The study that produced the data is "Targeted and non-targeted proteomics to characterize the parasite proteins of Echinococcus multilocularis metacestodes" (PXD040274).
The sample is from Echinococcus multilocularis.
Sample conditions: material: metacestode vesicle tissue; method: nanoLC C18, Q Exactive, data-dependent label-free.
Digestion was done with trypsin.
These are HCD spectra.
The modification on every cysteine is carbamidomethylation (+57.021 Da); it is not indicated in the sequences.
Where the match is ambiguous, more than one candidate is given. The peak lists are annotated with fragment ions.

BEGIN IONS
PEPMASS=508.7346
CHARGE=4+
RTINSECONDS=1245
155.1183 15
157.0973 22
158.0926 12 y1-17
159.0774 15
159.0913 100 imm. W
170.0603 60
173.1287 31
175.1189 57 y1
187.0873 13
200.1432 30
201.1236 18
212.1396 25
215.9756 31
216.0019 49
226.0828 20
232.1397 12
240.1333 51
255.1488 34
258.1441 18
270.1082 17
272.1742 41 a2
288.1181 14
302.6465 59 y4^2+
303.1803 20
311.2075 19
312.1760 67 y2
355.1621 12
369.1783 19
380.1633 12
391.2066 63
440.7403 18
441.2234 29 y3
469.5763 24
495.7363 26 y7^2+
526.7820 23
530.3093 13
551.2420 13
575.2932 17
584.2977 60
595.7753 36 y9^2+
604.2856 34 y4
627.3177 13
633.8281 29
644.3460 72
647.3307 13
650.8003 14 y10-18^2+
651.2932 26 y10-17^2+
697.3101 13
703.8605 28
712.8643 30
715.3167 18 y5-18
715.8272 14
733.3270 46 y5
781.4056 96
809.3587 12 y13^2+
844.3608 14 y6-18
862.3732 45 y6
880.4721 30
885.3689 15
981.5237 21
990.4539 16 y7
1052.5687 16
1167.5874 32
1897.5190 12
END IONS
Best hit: WLDGNQQAEKEEYEHR
ID confidence: firm, 99%
Elemental formula: C87H126N26O31 | Precursor mass error: +0.5 ppm | Intensity explained: 35% | Bond coverage: 9 of 15 | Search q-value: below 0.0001
Probable co-eluting peptide: VGTVDATVHNNLAGR (3+, m/z 508.60): b2 157.0973, y2 232.1397, b3 258.1441, y3 303.1803, y6 644.3460, y7 781.4056, y8 880.4721, y9 981.5237, y11 1167.5874